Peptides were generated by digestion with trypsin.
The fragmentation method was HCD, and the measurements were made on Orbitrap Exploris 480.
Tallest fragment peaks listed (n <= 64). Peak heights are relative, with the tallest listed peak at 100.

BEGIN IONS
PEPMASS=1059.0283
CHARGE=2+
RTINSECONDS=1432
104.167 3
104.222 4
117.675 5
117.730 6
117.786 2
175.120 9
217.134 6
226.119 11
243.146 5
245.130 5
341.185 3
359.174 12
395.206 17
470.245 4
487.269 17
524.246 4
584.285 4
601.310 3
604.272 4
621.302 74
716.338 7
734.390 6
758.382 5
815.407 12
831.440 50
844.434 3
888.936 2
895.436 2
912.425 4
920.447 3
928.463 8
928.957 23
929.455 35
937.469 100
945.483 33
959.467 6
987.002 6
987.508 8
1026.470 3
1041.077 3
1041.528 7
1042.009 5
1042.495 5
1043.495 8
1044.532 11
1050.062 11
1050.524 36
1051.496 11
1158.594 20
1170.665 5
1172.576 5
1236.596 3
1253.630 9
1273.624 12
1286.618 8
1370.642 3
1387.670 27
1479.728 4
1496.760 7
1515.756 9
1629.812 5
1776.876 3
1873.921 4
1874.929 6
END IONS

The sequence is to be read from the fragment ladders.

The precursor m/z of 1059.0283 at charge 2+ translates to a neutral mass of 2116.042 Da.

y-ion series, C-terminus onward, starting at 19.018 (water plus a proton):
y1 175.120: +156.102 = R
y3 395.206: +220.086 = a mass that would fit G + Y
y4 524.246: +129.040 = E
y5 621.302: +97.056 = P
y6 734.390: +113.088 = L/I
y7 831.440: +97.050 = P
y8 945.483: +114.043 = N
y10 1158.594: +213.111 = a mass that would fit G + R, or N + V
y11 1273.624: +115.030 = D
y12 1387.670: +114.046 = N
y13 1515.756: +128.086 = K
y14 1629.812: +114.056 = N
y15 1776.876: +147.064 = F
y16 1873.921: +97.045 = P
Delta mass, final y ion to intact peptide (MH+): 243.13 = a mass that would fit D + K, or R + S

b ladder, read from the N-terminal end, beginning with a proton (1.007):
b ion 341.185: +340.178 = a gap, left open
b ion 844.434: +503.249 = a gap, left open
b ion 959.467: +115.033 = D
b ion 1172.576: +213.109 = a mass that would fit G + R, or N + V
b ion 1286.618: +114.042 = N
b ion 1496.760: +210.142 = a mass that would fit L/I + P

Together the steps give <243.13>PFNKND<213.109>NPLPE<220.086>R, with each open stretch written as its mass. Read L as L or I.

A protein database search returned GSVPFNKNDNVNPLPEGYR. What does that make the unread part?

243.13: GSV, 243.122 by calculation
213.109: NV, 213.111 by calculation
220.086: GY, 220.085 by calculation
Peptide mass: 2116.034 Da (calculated).

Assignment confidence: very high, 99%
Peaks accounted for:
175.120 y1
395.206 y3
524.246 y4
621.302 y5
734.390 y6
831.440 y7
945.483 y8
1158.594 y10
1273.624 y11
1387.670 y12
1515.756 y13
758.382 y13++
1629.812 y14
815.407 y14++
1776.876 y15
888.936 y15++
1873.921 y16
937.469 y16++
987.002 y17++
341.185 b4
844.434 b8
959.467 b9
1172.576 b11
1286.618 b12
1496.760 b14
604.272 y5-NH3
928.463 y8-NH3
1370.642 y12-NH3
928.957 y16-NH3++
226.119 b3-H2O
470.245 b5-H2O
584.285 b6-H2O
1479.728 b14-NH3
1050.524 parent-NH3++
217.134 internal-PF-CO
243.146 internal-NK
245.130 internal-PF
359.174 internal-PFN
487.269 internal-PFNK
601.310 internal-PFNKN
716.338 internal-PFNKND
929.455 y16-NH3++ iso1
987.508 y17++ iso1
1874.929 y16 iso1